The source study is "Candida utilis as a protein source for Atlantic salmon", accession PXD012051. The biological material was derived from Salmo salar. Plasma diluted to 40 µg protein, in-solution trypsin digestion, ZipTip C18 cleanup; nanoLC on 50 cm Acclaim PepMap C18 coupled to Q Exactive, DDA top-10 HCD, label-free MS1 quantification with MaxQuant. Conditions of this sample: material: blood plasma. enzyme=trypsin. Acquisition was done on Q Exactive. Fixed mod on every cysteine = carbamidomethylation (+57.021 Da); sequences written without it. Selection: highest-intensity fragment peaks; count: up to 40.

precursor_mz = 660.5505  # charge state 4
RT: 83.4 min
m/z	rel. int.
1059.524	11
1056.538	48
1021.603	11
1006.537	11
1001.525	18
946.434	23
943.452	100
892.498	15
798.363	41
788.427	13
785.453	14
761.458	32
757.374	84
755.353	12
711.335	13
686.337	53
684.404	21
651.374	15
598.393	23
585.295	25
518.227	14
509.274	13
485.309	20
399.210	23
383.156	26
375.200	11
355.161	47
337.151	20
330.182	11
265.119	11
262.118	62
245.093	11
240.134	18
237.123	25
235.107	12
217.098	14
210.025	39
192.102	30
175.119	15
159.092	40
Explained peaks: 175.119 y1 +R, 399.210 y3 +HS, 585.295 y4 +W, 686.337 y5 +T, 757.374 y6 +A, 943.452 y7 +W, 1056.538 y8 +I, 265.119 b2 +YT, 711.335 y12-NH3²⁺, 237.123 a2, 383.156 DN[Ammonia-loss]GI internal, 159.092 imm. W
Best match: YTEKDAGESGYDN[Ammonia-loss]GIIWATWHSR - very low